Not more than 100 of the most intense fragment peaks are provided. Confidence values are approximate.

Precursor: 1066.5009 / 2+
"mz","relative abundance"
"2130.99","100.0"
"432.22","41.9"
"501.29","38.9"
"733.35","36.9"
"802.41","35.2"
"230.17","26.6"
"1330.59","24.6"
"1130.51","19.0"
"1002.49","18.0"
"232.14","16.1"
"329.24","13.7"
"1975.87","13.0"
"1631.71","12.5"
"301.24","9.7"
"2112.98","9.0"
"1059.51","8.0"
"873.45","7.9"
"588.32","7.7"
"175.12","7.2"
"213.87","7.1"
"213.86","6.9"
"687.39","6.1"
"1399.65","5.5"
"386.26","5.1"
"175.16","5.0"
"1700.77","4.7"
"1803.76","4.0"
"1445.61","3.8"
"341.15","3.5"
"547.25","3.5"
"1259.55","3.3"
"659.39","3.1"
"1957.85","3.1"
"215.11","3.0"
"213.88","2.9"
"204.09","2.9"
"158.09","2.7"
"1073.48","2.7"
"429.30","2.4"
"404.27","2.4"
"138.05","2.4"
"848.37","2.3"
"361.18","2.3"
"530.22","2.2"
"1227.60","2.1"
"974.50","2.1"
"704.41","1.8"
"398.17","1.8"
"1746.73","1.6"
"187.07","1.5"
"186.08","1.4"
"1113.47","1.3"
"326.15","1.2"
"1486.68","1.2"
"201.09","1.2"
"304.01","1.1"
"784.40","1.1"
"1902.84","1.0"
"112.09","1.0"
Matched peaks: 175.12: y_1 | 232.14: y_2 | 361.18: y_3 | 432.22: y_4 | 547.25: y_5 | 733.35: y_7 | 848.37: y_8 | 1073.48: y_11 | 1130.51: y_12 | 1259.55: y_13 | 1330.59: y_14 | 1445.61: y_15 | 1631.71: y_17 | 1746.73: y_18 | 1803.76: y_19 | 329.24: b_1 | 386.26: b_2 | 501.29: b_3 | 588.32: b_4 | 687.39: b_5 | 802.41: b_6 | 873.45: b_7 | 1002.49: b_8 | 1059.51: b_9 | 1227.60: b_11 | 1399.65: b_13 | 1486.68: b_14 | 1700.77: b_16 | 158.09: y_1-17 | 215.11: y_2-17 | 530.22: y_5-17 | 1113.47: y_12-17 | 784.40: b_6-18 | 301.24: a_1 | 659.39: a_5 | 974.50: a_8 | 187.07: int. DA | 201.09: int. AE | 341.15: int. PAGD | 112.09: imm. R-17 | 230.17: intact tag
Peptide call: (tmt)-VGDSVDAEGPAGDSVDAEGR (confidence 99%)
Chemical formula: C83[13C]4H139N24[15N]O37 | Monoisotopic mass: 2130.9868 Da | Mass error: +0.2 ppm | Bond coverage: 18 of 19 | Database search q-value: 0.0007 | Species: Homo sapiens | Residues the ladder does not order: P10-A11

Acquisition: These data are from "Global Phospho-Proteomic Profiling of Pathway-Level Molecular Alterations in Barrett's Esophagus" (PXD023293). Sample origin: Homo sapiens. Sample details: material: esophageal biopsy; multiplexed: Barrett's esophagus, paired adjacent normal and non-Barrett's control biopsies. Digested with trypsin. Spectra were acquired on Q Exactive HF-X. Peaks come from MaxQuant's processed lists, in which most multiply charged fragments are given as 1+.